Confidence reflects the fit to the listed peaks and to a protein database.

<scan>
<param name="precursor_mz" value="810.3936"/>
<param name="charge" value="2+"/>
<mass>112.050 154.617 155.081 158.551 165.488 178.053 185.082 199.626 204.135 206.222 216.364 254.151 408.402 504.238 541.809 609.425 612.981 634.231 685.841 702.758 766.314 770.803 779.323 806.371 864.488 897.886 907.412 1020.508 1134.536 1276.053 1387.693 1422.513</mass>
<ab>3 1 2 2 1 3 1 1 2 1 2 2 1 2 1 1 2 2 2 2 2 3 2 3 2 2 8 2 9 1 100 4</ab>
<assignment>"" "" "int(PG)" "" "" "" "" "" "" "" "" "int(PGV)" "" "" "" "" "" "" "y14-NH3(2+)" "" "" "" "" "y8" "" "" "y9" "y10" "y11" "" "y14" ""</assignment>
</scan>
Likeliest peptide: TMPGVNLTGNSTSGQR [0.90]
Monoisotopic mass: 1618.7733 Da | Precursor mass error: -0.4 ppm | Cleavages seen: 5 of 15 | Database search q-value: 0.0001 | Order not fixed by the main ion series: T1-M2, P3-V5, G9-R16

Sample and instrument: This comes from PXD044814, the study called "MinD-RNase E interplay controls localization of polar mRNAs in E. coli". The sample under study is from Escherichia coli. Sample details: strain: chi1488 (minicell-producing); material: minicells (cell poles); extract: anti-GFP pull-down of MS2-GFP-bound RNA, on-bead tryptic digest. Digestion protease: trypsin. Measurements were performed with Q Exactive Plus as the instrument. The peak lists were processed by MaxQuant, which moves fragments of known charge to their 1+ m/z.